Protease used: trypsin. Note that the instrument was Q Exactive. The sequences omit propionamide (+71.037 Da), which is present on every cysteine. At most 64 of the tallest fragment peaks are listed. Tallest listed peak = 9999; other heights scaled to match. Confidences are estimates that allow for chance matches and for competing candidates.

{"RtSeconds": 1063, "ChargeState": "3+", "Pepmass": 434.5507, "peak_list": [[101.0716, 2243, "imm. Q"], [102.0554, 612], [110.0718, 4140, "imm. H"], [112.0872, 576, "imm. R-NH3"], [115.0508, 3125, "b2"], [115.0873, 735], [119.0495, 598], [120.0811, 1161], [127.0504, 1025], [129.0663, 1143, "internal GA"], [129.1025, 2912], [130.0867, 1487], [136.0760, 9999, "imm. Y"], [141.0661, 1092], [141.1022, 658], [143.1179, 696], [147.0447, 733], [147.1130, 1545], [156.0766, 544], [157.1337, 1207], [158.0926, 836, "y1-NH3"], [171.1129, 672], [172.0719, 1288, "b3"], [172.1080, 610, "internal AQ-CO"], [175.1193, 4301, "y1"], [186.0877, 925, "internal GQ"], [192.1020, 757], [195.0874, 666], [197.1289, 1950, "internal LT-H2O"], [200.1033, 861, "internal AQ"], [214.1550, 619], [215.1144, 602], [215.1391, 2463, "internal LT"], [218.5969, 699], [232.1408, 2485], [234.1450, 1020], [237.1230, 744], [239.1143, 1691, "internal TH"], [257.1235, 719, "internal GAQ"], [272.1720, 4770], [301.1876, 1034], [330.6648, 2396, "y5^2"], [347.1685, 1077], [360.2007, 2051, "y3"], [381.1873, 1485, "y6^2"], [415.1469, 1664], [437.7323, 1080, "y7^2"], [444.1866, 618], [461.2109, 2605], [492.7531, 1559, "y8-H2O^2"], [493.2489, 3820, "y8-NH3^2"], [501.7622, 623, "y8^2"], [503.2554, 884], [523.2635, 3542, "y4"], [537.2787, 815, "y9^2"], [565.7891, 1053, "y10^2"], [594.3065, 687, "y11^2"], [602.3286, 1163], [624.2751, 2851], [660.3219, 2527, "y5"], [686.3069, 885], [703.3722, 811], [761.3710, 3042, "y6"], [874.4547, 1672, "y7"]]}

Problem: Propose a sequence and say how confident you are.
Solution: GGGGAQLTHYGQR
How sure: 99%

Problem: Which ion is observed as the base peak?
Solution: m/z 136.0760 is imm. Y: the immonium ion of tyrosine.

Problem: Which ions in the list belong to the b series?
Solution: b2 and b3.